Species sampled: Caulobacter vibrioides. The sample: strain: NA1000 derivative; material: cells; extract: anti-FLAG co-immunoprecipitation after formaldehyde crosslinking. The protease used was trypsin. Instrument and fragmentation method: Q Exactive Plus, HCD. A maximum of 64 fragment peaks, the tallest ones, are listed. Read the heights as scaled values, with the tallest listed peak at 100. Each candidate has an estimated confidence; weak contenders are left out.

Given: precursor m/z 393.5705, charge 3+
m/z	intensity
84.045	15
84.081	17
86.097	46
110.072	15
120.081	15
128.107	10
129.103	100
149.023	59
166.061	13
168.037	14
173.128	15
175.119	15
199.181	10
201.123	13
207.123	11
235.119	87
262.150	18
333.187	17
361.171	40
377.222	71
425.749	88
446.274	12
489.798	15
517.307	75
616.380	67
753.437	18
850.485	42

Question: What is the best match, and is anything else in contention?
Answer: VTKPHVALTGR
Probability correct: 99%

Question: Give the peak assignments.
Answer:
  84.081 Imm-K-NH3
  86.097 Imm-L/I
  110.072 Imm-H
  173.128 a2
  175.119 y1
  201.123 b2
  207.123 int(PH-CO)
  235.119 int(PH)
  333.187 y3
  377.222 y7^2+
  425.749 y8^2+
  446.274 y4
  489.798 y9^2+
  517.307 y5
  616.380 y6
  753.437 y7
  850.485 y8

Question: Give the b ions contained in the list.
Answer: b2.